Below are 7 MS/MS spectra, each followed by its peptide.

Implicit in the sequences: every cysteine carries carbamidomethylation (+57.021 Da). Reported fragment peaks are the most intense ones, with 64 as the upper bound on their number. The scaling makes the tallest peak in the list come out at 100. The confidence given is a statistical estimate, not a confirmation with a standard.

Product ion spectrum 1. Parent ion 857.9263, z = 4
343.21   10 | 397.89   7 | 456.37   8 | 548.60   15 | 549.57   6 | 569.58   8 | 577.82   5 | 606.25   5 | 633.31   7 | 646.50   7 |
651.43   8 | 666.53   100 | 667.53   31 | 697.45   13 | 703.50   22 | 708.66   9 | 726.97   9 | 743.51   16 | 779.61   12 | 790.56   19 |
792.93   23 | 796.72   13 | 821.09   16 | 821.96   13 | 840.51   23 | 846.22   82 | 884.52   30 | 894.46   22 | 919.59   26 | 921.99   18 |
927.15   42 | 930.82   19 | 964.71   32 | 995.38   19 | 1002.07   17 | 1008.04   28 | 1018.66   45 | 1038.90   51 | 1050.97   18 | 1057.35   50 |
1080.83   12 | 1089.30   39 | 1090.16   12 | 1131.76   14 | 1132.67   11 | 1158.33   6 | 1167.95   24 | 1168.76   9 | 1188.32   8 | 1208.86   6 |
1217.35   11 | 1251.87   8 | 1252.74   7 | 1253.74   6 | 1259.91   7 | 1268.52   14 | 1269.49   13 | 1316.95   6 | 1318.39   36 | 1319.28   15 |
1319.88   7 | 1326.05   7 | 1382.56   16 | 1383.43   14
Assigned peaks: y3 343.21, y7++ 397.89, y4 456.37, y10++ 548.60, y5 569.58, y15+++ 577.82, b5-H2O 633.31, b5 651.43, y6 666.53, y6 13C 667.53, y13++ 743.51, y22+++ 846.22, b7 894.46, y24+++ 927.15, y16++ 930.82, y25+++ 964.71, y17++ 995.38, y18++ 1038.90, y19++ 1089.30, b19++ 1167.95, b20++ 1217.35, y22++ 1268.52, b22++ 1318.39, y23++ 1326.05, b23++ 1382.56
Proposed peptide: FNFELKDPNFTSEENMFKDVSDKPLIPAR
Certainty: confident
Molecular formula: C155H234N38O48S | Calculated mass: 3427.6758 Da | Backbone bonds with an ion: 17 of 28 | Source protein: Probable quinol oxidase subunit 2 (qoxA, Q99V36) | Location: 279-307 | Taxon: Staphylococcus aureus

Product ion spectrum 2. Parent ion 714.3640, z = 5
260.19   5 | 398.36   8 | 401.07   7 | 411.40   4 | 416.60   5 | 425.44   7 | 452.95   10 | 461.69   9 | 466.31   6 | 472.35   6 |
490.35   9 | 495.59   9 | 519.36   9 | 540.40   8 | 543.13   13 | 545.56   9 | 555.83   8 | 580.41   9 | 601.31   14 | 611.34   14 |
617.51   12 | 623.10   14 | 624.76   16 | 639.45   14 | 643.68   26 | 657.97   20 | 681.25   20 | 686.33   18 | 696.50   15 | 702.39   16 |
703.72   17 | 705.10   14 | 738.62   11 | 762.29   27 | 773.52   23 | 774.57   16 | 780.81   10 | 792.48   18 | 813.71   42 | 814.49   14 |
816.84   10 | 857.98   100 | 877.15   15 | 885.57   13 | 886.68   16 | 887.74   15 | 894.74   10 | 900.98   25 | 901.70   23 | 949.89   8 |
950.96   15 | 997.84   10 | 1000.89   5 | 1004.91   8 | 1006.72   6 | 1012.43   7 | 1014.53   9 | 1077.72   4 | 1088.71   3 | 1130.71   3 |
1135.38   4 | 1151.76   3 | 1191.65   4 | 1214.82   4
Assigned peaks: y4-NH3 519.36, b6 639.45, y15++ 792.48, y25+++ 857.98, y17++ 885.57, y18++ 950.96, y21++ 1088.71
Proposed peptide: HTDGVEVTTGPLGQGFAMSVGLALAEDHLAGKFNK
Certainty: fairly confident
Molecular formula: C157H247N43O50S | Calculated mass: 3566.7828 Da | Backbone bonds with an ion: 6 of 34 | Source protein: Transketolase (tkt, P66962) | Location: 106-140 | Taxon: Staphylococcus aureus

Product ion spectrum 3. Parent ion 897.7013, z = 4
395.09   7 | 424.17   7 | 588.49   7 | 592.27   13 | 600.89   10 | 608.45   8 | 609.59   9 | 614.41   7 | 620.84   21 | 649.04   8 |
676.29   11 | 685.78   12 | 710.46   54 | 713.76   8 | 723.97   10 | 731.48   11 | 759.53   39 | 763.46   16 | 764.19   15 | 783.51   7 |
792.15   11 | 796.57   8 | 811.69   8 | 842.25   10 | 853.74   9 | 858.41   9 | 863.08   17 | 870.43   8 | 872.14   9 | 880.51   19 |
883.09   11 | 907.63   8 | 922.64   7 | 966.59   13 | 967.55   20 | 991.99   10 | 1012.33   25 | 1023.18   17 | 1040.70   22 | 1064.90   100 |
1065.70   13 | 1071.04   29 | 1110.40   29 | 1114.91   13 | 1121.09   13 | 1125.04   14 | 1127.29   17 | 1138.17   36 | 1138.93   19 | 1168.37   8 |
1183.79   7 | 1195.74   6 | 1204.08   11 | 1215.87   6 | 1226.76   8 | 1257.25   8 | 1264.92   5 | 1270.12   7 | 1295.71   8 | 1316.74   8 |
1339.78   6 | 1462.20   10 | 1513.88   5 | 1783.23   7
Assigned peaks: y12++ 620.84, y21+++ 710.46, y22+++ 759.53, y15++ 763.46, y23+++ 792.15, y8 842.25, y19++ 966.59, b18-H2O++ 1023.18, y21++ 1064.90, b20++ 1110.40, y22++ 1138.17, b11-H2O 1295.71
Proposed peptide: VREILDLPDYVFPVFGMAVGEPADDENGAAKPR
Certainty: fairly confident
Molecular formula: C161H247N41O50S | Calculated mass: 3586.7766 Da | Backbone bonds with an ion: 8 of 32 | Source protein: NADPH-dependent oxidoreductase (nfrA, Q99WJ6) | Location: 145-177 | Taxon: Staphylococcus aureus

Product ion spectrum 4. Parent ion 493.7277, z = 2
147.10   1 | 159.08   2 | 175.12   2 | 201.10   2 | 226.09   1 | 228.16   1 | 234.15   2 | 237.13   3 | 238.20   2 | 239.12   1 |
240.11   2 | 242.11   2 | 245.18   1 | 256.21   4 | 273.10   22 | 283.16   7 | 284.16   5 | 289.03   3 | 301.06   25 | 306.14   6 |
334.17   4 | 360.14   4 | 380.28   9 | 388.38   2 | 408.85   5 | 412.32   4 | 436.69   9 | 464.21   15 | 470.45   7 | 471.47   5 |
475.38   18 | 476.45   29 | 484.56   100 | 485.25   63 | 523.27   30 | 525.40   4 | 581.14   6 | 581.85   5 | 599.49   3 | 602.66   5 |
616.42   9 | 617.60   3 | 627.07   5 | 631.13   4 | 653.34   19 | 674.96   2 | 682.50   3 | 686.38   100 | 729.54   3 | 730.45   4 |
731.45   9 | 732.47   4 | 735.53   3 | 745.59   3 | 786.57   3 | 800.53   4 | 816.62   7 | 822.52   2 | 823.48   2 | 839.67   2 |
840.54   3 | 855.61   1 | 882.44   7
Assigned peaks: immonium W 159.08, y1 175.12, y2-H2O 228.16, a2 273.10, b2-H2O 283.16, b2 301.06, y3 360.14, y6++ 436.69, b3 464.21, precursor-H2O++ 484.56, y4 523.27, y5 686.38
Proposed peptide: NWYYNAR
Certainty: fairly confident
Molecular formula: C46H59N13O12 | Calculated mass: 985.4406 Da | Backbone bonds with an ion: 5 of 6 | Source protein: Secretory antigen SsaA homolog (NWMN_2443, A0A0H3KAL3) | Location: 69-75 | Taxon: Staphylococcus aureus

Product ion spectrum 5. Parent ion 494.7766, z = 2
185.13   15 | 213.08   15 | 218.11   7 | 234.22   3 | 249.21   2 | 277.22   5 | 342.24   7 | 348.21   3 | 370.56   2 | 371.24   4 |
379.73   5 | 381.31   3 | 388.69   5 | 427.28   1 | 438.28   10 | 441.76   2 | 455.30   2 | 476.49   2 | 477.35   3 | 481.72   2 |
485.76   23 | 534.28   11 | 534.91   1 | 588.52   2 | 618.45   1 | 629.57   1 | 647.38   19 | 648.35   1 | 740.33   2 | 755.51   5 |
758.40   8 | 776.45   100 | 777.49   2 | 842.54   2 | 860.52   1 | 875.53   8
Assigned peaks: a2 185.13, b2 213.08, y2 234.22, b3 342.24, y3 371.24, y6-H2O++ 379.73, y6++ 388.69, y7++ 438.28, b4 455.30, precursor-H2O++ 485.76, y4 534.28, b5 618.45, y5 647.38, y5 13C 648.35, b6 755.51, y6-H2O 758.40, y6 776.45, y6 13C 777.49, b7 842.54, y7 875.53
Proposed peptide: IVELYHSK
Certainty: confident
Molecular formula: C46H73N11O13 | Calculated mass: 987.5389 Da | Backbone bonds with an ion: 7 of 7 | Source protein: Lipoprotein (NWMN_0428, A0A0H3K722) | Location: 240-247 | Taxon: Staphylococcus aureus

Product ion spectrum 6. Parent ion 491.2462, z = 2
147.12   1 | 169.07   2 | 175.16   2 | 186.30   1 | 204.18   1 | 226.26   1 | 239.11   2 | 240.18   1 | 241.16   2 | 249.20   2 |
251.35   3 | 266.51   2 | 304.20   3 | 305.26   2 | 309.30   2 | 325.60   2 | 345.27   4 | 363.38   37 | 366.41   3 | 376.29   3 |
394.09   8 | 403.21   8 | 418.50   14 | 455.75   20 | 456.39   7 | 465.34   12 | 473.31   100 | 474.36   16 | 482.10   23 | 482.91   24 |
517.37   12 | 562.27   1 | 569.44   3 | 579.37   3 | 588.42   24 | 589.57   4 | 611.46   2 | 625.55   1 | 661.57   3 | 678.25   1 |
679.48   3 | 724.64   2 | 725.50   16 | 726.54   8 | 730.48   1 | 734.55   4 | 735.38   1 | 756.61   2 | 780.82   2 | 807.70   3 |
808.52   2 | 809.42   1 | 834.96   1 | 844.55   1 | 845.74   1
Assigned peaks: y1 175.16, y2 304.20, y6++ 363.38, b4-H2O 376.29, y3 403.21, y7-H2O++ 418.50, y8++ 455.75, b5 465.34, precursor-H2O++ 482.10, y4 517.37, b6 579.37, y5 588.42, y5 13C 589.57, y6 725.50, y6 13C 726.54
Proposed peptide: AGQHANVER
Certainty: confident
Molecular formula: C39H64N16O14 | Calculated mass: 980.4788 Da | Backbone bonds with an ion: 7 of 8 | Source protein: Hydrolase, haloacid dehalogenase-like protein (NWMN_0521, A0A0H3KEM4) | Location: 129-137 | Taxon: Staphylococcus aureus

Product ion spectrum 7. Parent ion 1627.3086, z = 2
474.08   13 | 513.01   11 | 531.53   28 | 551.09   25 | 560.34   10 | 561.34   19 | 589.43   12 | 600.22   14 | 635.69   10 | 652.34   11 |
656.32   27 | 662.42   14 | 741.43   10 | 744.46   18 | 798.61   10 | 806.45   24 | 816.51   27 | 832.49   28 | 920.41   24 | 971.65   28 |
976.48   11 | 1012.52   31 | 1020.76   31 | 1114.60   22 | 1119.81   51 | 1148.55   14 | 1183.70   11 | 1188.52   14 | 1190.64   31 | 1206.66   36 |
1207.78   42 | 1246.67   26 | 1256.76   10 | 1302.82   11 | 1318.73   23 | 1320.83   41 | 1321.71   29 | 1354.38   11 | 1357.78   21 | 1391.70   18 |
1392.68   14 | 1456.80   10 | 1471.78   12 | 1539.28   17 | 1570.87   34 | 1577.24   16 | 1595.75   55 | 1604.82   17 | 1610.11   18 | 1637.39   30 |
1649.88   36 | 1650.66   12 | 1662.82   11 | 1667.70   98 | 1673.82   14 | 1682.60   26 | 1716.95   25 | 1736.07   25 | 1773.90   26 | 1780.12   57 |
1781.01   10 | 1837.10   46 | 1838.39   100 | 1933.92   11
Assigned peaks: a6 560.34, y6 662.42, a8 806.45, b8-H2O 816.51, y8 832.49, y10 1020.76, y11 1119.81, b12-NH3 1190.64, y12 1206.66, b12 1207.78, y13-H2O 1302.82, y13 1320.83, y13 13C 1321.71, y14 1391.70, y14 13C 1392.68, b15-H2O 1456.80, b16-NH3 1570.87, y17 1780.12, y17 13C 1781.01, y18 1837.10, b19 1933.92
Proposed peptide: VQTGDSVFAMGNPLGLQFANSVTSGIISASER
Certainty: fairly confident
Molecular formula: C140H225N39O48S | Calculated mass: 3252.6085 Da | Backbone bonds with an ion: 10 of 31 | Source protein: Serine protease HtrA-like (NWMN_1621, A0A0H3K902) | Location: 197-228 | Taxon: Staphylococcus aureus

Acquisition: Organism(s): Staphylococcus aureus subsp. aureus str. Newman. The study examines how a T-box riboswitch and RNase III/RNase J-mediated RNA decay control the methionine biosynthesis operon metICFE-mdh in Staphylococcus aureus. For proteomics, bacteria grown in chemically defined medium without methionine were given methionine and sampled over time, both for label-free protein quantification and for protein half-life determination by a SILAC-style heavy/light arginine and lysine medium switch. Proteolytic enzyme: trypsin. The fragment scans are low resolution (about ±0.5 m/z).